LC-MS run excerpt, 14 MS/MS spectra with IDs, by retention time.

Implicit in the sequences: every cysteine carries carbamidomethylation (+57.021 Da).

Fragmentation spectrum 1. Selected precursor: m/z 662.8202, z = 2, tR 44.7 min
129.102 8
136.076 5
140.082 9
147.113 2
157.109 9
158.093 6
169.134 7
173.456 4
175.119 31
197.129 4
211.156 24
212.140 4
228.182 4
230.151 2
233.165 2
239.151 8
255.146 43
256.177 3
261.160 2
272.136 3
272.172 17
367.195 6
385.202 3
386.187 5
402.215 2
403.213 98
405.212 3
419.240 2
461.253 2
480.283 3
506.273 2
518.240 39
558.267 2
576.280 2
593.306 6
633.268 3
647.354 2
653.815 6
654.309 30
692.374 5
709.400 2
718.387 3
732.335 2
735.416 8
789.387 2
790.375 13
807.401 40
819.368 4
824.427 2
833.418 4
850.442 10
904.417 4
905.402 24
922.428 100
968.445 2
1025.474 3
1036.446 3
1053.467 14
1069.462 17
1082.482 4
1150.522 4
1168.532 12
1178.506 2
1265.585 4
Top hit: RVYSSVDDMPR (prob. 0.99)
Modifications: none
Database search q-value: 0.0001
Protein match: Small ribosomal subunit protein uS8 (rpsH, Q8RIH0)
Location: 86-96
Fragment matches: y(1) = 175.119, y(2) = 272.172, y(3) = 403.213, y(4) = 518.240, y(5) = 633.268, y(6) = 732.335, y(7) = 819.368, y(9) = 1069.462, y(10) = 1168.532, b(2) = 256.177, b(3) = 419.240, b(4) = 506.273, b(5) = 593.306, b(6) = 692.374, b(7) = 807.401, b(8) = 922.428, b(9) = 1053.467, b(10) = 1150.522, y(1)-H2O = 157.109, y(1)-NH3 = 158.093, y(2)-NH3 = 255.146, y(3)-H2O = 385.202, y(3)-NH3 = 386.187, b(2)-NH3 = 239.151, b(3)-NH3 = 402.215, b(5)-NH3 = 576.280, b(7)-H2O = 789.387, b(7)-NH3 = 790.375, b(8)-H2O = 904.417, b(8)-NH3 = 905.402, b(9)-NH3 = 1036.446, a(2) = 228.182, a(9) = 1025.474, p-H2O 2+ = 653.815, p-NH3 2+ = 654.309, Y immonium = 136.076

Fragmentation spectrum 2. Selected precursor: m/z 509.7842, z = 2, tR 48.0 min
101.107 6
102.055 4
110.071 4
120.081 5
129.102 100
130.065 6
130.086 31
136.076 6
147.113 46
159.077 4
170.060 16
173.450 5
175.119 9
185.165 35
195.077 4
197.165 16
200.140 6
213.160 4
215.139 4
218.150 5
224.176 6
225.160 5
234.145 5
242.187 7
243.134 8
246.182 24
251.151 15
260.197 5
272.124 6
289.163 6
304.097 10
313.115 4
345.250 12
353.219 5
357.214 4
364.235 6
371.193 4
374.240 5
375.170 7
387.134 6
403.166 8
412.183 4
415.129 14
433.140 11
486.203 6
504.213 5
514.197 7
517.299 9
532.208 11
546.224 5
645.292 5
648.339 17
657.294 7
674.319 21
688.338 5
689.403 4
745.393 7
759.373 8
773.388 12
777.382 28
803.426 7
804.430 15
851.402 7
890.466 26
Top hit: KLEMGDVVK (prob. 0.99)
Modifications: none
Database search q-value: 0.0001
Protein match: Peptidyl-prolyl cis-trans isomerase (HMPREF0397_1674, D5REN9)
Location: 172-180
Fragment matches: y(1) = 147.113, y(2) = 246.182, y(3) = 345.250, y(5) = 517.299, y(6) = 648.339, y(7) = 777.382, y(8) = 890.466, b(2) = 242.187, b(6) = 674.319, b(7) = 773.388, y(1)-H2O = 129.102, y(1)-NH3 = 130.086, y(7)-H2O = 759.373, b(2)-H2O = 224.176, b(2)-NH3 = 225.160, b(3)-H2O = 353.219, b(6)-NH3 = 657.294, a(1) = 101.107, a(7) = 745.393, internal-GDV = 272.124, internal-MGD = 304.097, internal-GDVV = 371.193, internal-MGDV = 403.166, internal-EMGD = 433.140, E immonium = 102.055

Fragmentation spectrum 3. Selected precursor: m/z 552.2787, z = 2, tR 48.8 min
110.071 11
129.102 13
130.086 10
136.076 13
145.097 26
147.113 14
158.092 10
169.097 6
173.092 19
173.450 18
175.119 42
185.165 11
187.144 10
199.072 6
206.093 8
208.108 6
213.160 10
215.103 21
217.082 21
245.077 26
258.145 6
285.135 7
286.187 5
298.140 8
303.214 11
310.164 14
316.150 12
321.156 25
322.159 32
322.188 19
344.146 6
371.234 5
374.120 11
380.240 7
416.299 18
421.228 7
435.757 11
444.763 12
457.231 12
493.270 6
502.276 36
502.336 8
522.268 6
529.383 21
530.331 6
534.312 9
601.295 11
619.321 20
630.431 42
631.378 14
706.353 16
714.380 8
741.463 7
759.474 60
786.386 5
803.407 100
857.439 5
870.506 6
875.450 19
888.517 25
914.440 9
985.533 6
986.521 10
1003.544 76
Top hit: TAQPSPAEFR (prob. 0.99)
Modifications: none
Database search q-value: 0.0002
Protein match: DAK2 domain fusion protein YloV (degV, D5REZ9)
Location: 622-631
Fragment matches: y(1) = 175.119, y(2) = 322.188, y(4) = 522.268, y(5) = 619.321, y(5) 2+ = 310.164, y(6) = 706.353, y(7) = 803.407, b(2) = 173.092, y(1)-NH3 = 158.092, y(7)-NH3 = 786.386, y(8)-NH3 = 914.440, y(8)-H2O 2+ = 457.231, a(2) = 145.097, internal-PAE = 298.140

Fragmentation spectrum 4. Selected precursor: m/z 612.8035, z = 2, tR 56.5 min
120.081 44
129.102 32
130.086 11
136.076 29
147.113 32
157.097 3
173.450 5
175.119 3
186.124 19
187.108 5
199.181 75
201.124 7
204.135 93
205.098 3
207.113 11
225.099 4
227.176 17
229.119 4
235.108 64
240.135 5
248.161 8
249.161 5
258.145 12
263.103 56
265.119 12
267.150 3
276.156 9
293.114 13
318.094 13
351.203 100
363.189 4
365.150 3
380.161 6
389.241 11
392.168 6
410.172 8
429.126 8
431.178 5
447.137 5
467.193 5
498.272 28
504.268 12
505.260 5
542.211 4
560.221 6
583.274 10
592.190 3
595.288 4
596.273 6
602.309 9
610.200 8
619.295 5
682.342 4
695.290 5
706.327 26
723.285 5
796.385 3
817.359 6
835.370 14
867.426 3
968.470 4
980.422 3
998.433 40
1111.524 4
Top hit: IIYESDDLEK (prob. 0.99)
Modifications: none
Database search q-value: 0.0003
Protein match: Ribosomal protein L11 methyltransferase (prmA, Q8R6G7)
Location: 10-19
Fragment matches: y(1) = 147.113, y(2) = 276.156, y(3) = 389.241, y(4) = 504.268, y(5) = 619.295, y(6) = 706.327, y(7) = 835.370, y(8) = 998.433, y(9) = 1111.524, b(2) = 227.176, y(1)-H2O = 129.102, y(1)-NH3 = 130.086, y(2)-H2O = 258.145, y(7)-H2O = 817.359, y(8)-H2O = 980.422, a(2) = 199.181, internal-SDD = 318.094, internal-SDDL = 431.178, internal-ESDD = 447.137, Y immonium = 136.076

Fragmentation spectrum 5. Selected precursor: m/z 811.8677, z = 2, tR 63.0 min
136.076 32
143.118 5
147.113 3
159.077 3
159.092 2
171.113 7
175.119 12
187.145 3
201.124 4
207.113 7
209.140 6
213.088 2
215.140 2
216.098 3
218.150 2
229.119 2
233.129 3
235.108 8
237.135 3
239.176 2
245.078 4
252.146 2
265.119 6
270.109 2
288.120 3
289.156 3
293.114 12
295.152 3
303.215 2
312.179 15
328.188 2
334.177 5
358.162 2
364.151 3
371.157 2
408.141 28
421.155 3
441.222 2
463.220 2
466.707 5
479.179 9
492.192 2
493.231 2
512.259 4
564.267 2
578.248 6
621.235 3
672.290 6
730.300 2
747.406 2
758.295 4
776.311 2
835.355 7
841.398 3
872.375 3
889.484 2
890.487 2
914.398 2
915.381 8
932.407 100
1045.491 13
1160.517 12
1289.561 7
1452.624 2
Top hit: VAYEDIPYCAEHR (prob. 0.99)
Modifications: only the fixed ones
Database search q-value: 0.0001
Protein match: ABC transporter, solute-binding protein (HMPREF0397_0709, D5RBX4)
Location: 327-339
Fragment matches: y(1) = 175.119, y(2) = 312.179, y(3) = 441.222, y(4) = 512.259, y(5) = 672.290, y(6) = 835.355, y(7) = 932.407, y(7) 2+ = 466.707, y(8) = 1045.491, y(9) = 1160.517, y(10) = 1289.561, y(11) = 1452.624, b(2) = 171.113, b(3) = 334.177, b(4) = 463.220, b(5) = 578.248, y(2)-NH3 = 295.152, y(7)-H2O = 914.398, y(7)-NH3 = 915.381, a(2) = 143.118, internal-DI-CO = 201.124, internal-AY-CO = 207.113, internal-DI = 229.119, internal-AY = 235.108, internal-ED = 245.078, internal-YE-CO = 265.119, internal-YE = 293.114, internal-EDI = 358.162, internal-AYE = 364.151, internal-YED = 408.141, internal-PYC = 421.155, internal-AYED = 479.179, internal-PYCA = 492.192, internal-PYCAE = 621.235, internal-PYCAEH = 758.295, Y immonium = 136.076

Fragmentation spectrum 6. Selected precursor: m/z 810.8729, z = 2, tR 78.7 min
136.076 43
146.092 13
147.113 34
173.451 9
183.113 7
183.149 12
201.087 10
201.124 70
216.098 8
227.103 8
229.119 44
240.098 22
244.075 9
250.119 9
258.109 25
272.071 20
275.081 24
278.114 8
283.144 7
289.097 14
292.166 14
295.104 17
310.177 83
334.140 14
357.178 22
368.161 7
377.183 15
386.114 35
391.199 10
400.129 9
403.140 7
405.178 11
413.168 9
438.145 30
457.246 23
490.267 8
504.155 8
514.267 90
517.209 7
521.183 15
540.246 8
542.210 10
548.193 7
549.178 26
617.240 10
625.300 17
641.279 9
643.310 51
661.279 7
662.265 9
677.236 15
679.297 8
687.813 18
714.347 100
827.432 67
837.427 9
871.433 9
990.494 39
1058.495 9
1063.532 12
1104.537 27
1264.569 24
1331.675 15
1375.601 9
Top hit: VEQCNYLAEGFYK (prob. 0.99)
Modifications: only the fixed ones
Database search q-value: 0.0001
Protein match: Beta-eliminating lyase (tnaA, D5RF17)
Location: 400-412
Fragment matches: y(1) = 147.113, y(2) = 310.177, y(3) = 457.246, y(4) = 514.267, y(5) = 643.310, y(6) = 714.347, y(7) = 827.432, y(8) = 990.494, y(9) = 1104.537, y(10) = 1264.569, b(2) = 229.119, b(3) = 357.178, b(4) = 517.209, y(2)-H2O = 292.166, y(5)-H2O = 625.300, y(11)-NH3 = 1375.601, y(11)-H2O 2+ = 687.813, a(2) = 201.124, internal-AE = 201.087, internal-EQ-H2O = 240.098, internal-NY-CO = 250.119, internal-EQ = 258.109, internal-CN = 275.081, internal-NY = 278.114, internal-QC = 289.097, internal-EGF = 334.140, internal-GFY = 368.161, internal-NYL = 391.199, internal-QCN = 403.140, internal-AEGF = 405.178, internal-CNY = 438.145, Y immonium = 136.076

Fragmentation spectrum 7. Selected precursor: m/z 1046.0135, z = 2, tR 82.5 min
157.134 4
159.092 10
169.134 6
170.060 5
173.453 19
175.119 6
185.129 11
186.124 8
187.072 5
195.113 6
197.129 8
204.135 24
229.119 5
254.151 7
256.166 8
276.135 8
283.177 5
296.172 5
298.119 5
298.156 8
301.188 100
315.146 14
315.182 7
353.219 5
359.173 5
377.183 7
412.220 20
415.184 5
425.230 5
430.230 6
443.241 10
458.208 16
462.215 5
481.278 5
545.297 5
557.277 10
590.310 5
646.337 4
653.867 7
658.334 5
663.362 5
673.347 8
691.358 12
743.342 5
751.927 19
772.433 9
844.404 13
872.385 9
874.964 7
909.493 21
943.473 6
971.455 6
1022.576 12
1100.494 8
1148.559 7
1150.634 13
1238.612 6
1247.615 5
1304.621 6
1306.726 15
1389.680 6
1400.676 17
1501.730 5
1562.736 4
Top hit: KWQFTPTMQVGEEVEPGK (prob. 0.98)
Modifications: none
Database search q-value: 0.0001
Protein match: V-type ATP synthase alpha chain (ntpA, D5RFM7)
Location: 116-133
Fragment matches: y(2) = 204.135, y(3) = 301.188, y(4) = 430.230, y(8) = 844.404, y(9) = 943.473, y(13) = 1400.676, y(14) = 1501.730, b(2) = 315.182, b(3) = 443.241, b(4) = 590.310, b(5) = 691.358, b(9) = 1148.559, b(13) = 1562.736, y(2)-H2O = 186.124, y(3)-H2O = 283.177, y(4)-H2O = 412.220, b(2)-NH3 = 298.156, b(3)-H2O = 425.230, b(5)-H2O = 673.347, a(5) = 663.362, internal-GE = 187.072, internal-EV = 229.119, internal-QF = 276.135, internal-WQ = 315.146, internal-MQV = 359.173, internal-QFT = 377.183, internal-VGEE = 415.184, internal-PTMQ = 458.208, internal-WQF = 462.215, internal-PTMQV = 557.277, W immonium = 159.092

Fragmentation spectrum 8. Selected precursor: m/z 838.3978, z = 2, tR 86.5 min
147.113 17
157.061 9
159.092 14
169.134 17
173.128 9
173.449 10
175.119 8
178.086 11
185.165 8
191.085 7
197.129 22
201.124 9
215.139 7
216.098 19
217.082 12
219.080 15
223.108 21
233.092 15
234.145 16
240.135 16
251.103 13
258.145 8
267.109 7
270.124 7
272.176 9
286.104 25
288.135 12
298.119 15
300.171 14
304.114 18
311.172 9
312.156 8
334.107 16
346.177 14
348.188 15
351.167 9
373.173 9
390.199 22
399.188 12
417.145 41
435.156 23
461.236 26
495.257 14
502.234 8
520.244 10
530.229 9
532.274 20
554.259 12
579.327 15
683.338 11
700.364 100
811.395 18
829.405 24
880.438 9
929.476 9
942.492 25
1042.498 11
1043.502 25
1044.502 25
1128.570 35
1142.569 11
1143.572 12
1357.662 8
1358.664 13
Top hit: MSDTIWLEPAAANEK (prob. 0.90)
Modifications: none
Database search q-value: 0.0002
Protein match: Complement resistance protein TraT (HMPREF0397_0203, D5RAG8)
Location: 39-53
Fragment matches: y(1) = 147.113, y(3) = 390.199, y(4) = 461.236, y(5) = 532.274, y(7) = 700.364, y(8) = 829.405, y(9) = 942.492, y(10) = 1128.570, b(2) = 219.080, b(3) = 334.107, b(4) = 435.156, y(2)-H2O = 258.145, y(3)-NH3 = 373.173, y(7)-NH3 = 683.338, y(8)-H2O = 811.395, b(4)-H2O = 417.145, b(5)-H2O = 530.229, a(2) = 191.085, internal-TI-H2O = 197.129, internal-TI = 215.139, internal-DT = 217.082, internal-PAA = 240.135, internal-IW-CO = 272.176, internal-SDT-H2O = 286.104, internal-IW = 300.171, internal-SDT = 304.114, internal-PAAA = 311.172, internal-PAAANE = 554.259, W immonium = 159.092

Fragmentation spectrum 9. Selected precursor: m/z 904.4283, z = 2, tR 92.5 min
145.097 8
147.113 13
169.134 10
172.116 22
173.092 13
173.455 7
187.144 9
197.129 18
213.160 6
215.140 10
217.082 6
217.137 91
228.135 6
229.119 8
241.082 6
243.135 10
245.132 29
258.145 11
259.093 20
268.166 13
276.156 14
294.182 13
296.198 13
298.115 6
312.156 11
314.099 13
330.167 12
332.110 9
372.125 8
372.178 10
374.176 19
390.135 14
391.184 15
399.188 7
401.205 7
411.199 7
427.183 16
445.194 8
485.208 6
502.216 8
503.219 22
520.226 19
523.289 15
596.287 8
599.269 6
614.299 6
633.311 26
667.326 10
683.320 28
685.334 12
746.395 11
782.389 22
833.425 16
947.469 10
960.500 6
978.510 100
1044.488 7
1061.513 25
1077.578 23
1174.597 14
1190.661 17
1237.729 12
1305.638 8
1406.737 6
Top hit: MIEEMINNSLLEDEK (prob. 0.99)
Modifications: none
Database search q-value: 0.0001
Protein match: Glycine--tRNA ligase beta subunit (glyS, Q8RH44)
Location: 219-233
Fragment matches: y(1) = 147.113, y(2) = 276.156, y(3) = 391.184, y(4) = 520.226, y(5) = 633.311, y(6) = 746.395, y(7) = 833.425, y(8) = 947.469, y(9) = 1061.513, y(10) = 1174.597, y(11) = 1305.638, b(2) = 245.132, b(3) = 374.176, b(4) = 503.219, y(2)-H2O = 258.145, y(4)-H2O = 502.216, y(9)-NH3 = 1044.488, b(4)-H2O = 485.208, a(2) = 217.137, internal-EEM-H2O = 372.125, internal-IEE = 372.178, internal-EEM = 390.135

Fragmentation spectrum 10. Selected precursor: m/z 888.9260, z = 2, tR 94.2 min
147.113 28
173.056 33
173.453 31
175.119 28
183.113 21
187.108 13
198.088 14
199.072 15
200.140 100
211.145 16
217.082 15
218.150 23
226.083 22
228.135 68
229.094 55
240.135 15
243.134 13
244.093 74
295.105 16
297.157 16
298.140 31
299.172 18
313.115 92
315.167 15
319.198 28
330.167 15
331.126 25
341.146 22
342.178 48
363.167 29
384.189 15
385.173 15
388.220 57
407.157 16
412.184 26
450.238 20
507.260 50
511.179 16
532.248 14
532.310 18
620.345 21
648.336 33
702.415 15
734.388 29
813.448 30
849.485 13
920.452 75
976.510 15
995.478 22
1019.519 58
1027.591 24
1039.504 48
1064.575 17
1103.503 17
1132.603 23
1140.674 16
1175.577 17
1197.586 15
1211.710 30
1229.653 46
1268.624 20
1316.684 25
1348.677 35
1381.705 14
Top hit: ENYYVLSM[Oxidation]LPYPSGK (prob. 0.90)
Modifications: oxidation on M8
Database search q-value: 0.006
Protein match: Leucine--tRNA ligase (leuS, Q8RIQ3)
Location: 33-47
Fragment matches: y(1) = 147.113, y(4) = 388.220, y(6) = 648.336, b(2) = 244.093, b(3) = 407.157, y(2)-NH3 = 187.108, b(2)-H2O = 226.083
Likely co-fragmented peptide: DGASVSEIVGENLGMTAK (2+, m/z 889.43): b(2) = 173.056, y(2) = 218.150, y(3) = 319.198, b(4) = 331.126, y(4) = 450.238, y(5) = 507.260, y(6) = 620.345, y(7) = 734.388, y(9) = 920.452, y(10) = 1019.519, y(11) = 1132.603, y(13) = 1348.677

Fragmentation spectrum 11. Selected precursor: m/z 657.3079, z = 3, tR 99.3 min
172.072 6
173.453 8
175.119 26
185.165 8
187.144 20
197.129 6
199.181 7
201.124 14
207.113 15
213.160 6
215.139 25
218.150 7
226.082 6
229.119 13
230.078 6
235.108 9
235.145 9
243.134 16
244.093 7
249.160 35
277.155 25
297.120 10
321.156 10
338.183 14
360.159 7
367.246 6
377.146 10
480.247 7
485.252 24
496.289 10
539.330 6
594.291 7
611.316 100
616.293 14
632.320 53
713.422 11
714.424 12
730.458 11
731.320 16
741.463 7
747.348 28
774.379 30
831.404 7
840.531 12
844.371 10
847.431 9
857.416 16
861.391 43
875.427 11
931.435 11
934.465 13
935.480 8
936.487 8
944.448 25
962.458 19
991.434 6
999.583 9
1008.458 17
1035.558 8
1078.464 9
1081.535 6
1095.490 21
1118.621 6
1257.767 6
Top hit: RPIEDYTSFNDFFYR (prob. 0.99)
Modifications: none
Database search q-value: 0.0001
Protein match: Phosphatidylserine decarboxylase proenzyme (psd, D5RBZ9)
Location: 105-119
Fragment matches: y(1) = 175.119, y(2) = 338.183, y(3) = 485.252, y(4) = 632.320, y(5) = 747.348, y(6) = 861.391, y(7) = 1008.458, y(8) = 1095.490, b(3) = 367.246, b(4) = 496.289, b(5) = 611.316, b(6) = 774.379, b(7) = 875.427, b(8) = 962.458, y(2)-NH3 = 321.156, y(6)-NH3 = 844.371, y(7)-NH3 = 991.434, y(8)-NH3 = 1078.464, b(5)-NH3 = 594.291, b(7)-H2O = 857.416, b(8)-H2O = 944.448, a(7) = 847.431, a(8) = 934.465, internal-SF-CO = 207.113, internal-IE-CO = 215.139, internal-ND = 230.078, internal-SF = 235.108, internal-IE = 243.134, internal-FND = 377.146

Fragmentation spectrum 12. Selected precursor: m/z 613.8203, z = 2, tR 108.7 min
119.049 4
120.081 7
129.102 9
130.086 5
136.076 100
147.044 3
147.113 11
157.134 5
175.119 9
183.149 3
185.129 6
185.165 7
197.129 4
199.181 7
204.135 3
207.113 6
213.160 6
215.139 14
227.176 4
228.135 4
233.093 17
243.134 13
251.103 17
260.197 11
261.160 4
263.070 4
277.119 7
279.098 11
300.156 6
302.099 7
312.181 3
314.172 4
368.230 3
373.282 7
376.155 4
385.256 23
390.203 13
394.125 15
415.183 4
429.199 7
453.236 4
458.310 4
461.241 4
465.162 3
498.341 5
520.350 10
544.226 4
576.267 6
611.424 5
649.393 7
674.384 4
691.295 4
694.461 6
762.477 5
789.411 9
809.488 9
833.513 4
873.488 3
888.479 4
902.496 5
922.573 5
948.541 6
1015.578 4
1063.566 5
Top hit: YDDAIEFLLK (prob. 0.99)
Modifications: none
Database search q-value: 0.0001
Protein match: Tetratricopeptide repeat protein (HMPREF0397_0106, D5RA71)
Location: 543-552
Fragment matches: y(1) = 147.113, y(2) = 260.197, y(3) = 373.282, y(4) = 520.350, y(5) = 649.393, y(6) = 762.477, y(7) = 833.513, y(8) = 948.541, y(9) = 1063.566, b(2) = 279.098, b(3) = 394.125, b(4) = 465.162, y(1)-H2O = 129.102, y(1)-NH3 = 130.086, a(2) = 251.103, internal-AI-CO = 157.134, internal-AI = 185.129, internal-LL-CO = 199.181, internal-IE-CO = 215.139, internal-LL = 227.176, internal-IE = 243.134, internal-FL = 261.160, internal-EF = 277.119, internal-DAI = 300.156, internal-DDA = 302.099, internal-AIE = 314.172, internal-IEF = 390.203, internal-DDAI = 415.183, internal-DAIE = 429.199, internal-AIEF = 461.241, F immonium = 120.081, Y immonium = 136.076

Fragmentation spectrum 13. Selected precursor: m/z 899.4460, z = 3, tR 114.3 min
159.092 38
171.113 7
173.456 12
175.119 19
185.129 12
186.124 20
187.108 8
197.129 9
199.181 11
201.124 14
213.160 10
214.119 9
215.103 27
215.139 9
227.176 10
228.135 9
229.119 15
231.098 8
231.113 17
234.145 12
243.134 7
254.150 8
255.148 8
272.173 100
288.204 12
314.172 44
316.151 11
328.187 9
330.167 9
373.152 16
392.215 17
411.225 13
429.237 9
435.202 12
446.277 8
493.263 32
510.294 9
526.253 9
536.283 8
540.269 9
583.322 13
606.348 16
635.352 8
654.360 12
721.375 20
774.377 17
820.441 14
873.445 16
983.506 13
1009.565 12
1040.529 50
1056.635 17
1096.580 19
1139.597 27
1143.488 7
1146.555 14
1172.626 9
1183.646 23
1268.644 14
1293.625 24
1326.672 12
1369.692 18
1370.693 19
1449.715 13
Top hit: LGKFDYIICHGVFSWVNEEVQR (prob. 0.90)
Modifications: only the fixed ones
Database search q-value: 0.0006
Protein match: Methyltransferase domain protein (HMPREF0397_0624, D5RBN9)
Location: 116-137
Fragment matches: y(1) = 175.119, y(6) = 774.377, y(7) = 873.445, y(9) = 1146.555, y(10) = 1293.625, y(12) = 1449.715, b(2) = 171.113, b(4) = 446.277, W immonium = 159.092

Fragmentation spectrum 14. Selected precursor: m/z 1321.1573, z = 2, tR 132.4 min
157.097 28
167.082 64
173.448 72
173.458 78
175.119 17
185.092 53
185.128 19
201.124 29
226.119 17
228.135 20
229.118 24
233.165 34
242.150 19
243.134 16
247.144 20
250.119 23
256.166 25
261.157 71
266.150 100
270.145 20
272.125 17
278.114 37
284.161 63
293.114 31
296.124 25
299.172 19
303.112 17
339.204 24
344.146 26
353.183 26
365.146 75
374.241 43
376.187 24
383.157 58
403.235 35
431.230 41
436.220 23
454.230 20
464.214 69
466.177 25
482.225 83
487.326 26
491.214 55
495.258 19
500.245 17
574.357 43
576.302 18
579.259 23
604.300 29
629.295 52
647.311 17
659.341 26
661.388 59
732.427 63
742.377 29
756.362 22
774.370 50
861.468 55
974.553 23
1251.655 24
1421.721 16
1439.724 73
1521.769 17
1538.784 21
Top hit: ESPSVFLDDLVGMNYIEASSLLNK (prob. 0.99)
Modifications: none
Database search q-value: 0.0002
Protein match: PASTA domain protein (HMPREF0397_0327, D5RAU2)
Location: 131-154
Fragment matches: y(2) = 261.157, y(3) = 374.241, y(4) = 487.326, y(5) = 574.357, y(6) = 661.388, y(7) = 732.427, y(8) = 861.468, y(9) = 974.553, y(11) = 1251.655, y(13) = 1439.724, y(14) = 1538.784, b(6) = 647.311, y(13)-H2O = 1421.721, y(14)-NH3 = 1521.769, b(3)-H2O = 296.124, b(4)-H2O = 383.157, b(5)-H2O = 482.225, b(6)-H2O = 629.295, b(7)-H2O = 742.377, internal-PSV-H2O = 266.150, internal-SPS = 272.125, internal-PSV = 284.161, internal-GMN = 303.112, internal-LDD = 344.146, internal-FLD = 376.187, internal-PSVF = 431.230, internal-GMNY = 466.177, internal-FLDD = 491.214, internal-PSVFLD = 659.341

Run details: This one is from Fusobacterium nucleatum subsp. nucleatum ATCC 23726. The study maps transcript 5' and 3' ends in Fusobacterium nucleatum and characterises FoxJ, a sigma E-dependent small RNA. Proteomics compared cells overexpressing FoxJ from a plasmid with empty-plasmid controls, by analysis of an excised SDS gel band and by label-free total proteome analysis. Recorded for this sample: strain: ATCC 23726; material: cells; genome: NZ_CP028109.1. Cleavage enzyme: trypsin. MS/MS on Orbitrap Fusion, fragmentation by HCD.